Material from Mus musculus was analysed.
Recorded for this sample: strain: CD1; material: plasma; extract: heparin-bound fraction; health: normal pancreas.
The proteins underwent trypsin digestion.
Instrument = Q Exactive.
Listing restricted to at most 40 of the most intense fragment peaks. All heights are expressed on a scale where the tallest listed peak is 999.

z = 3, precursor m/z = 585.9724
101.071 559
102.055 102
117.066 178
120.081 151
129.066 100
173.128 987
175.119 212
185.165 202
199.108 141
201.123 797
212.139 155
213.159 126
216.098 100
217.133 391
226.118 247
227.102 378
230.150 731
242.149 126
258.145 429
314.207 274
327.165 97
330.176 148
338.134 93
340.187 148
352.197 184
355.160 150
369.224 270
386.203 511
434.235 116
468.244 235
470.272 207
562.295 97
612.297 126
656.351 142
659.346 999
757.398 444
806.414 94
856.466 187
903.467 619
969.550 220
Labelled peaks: Imm-Q at 101.071, Imm-E at 102.055, a1 at 117.066, Imm-F at 120.081, y1 at 175.119, a2 at 230.150, b2 at 258.145, int(PQT) at 327.165, y6^2+ at 330.176, int(PEI) at 340.187, int(QPE) at 355.160, b3 at 386.203, y4 at 434.235, int(LQPE) at 468.244, y5 at 562.295, b5 at 612.297, y6 at 659.346, y7 at 806.414, y8 at 903.467
Sequence: [Carbamidomethyl]-SLQPEIQPFPQTASR (0.70)